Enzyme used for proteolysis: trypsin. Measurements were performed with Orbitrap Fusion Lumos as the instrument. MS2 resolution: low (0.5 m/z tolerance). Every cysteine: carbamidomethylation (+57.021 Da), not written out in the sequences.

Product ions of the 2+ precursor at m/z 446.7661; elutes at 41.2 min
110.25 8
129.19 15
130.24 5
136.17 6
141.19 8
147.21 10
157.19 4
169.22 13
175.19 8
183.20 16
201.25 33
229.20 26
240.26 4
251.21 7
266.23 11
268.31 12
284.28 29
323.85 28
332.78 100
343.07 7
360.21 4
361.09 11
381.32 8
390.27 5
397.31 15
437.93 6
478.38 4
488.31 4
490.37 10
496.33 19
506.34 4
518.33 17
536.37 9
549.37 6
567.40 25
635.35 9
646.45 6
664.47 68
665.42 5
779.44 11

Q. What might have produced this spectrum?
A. IDPAVLHK
Match confidence: 99%
Lower-ranked matches: none found

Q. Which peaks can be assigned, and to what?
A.
- imm. H, 110.25
- y1-H2O, 129.19
- y1, 147.21
- a2, 201.25
- b2, 229.20
- y2-H2O, 266.23
- y2 or y5++, 284.28
- y6++, 332.78
- y7-H2O++, 381.32
- y7++, 390.27
- y3, 397.31
- p-H2O++, 437.93
- y4 or b5, 496.33
- y5-H2O, 549.37
- y5, 567.40
- y6-H2O, 646.45
- y6, 664.47
- y6 iso1, 665.42
- y7, 779.44

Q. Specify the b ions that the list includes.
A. b2.

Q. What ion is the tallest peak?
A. m/z 332.78 represents y6++, namely the last 6 residues (PAVLHK), charge 2+.

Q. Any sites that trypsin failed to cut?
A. No, none.

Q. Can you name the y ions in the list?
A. y1, y3, y5, y6 and y7.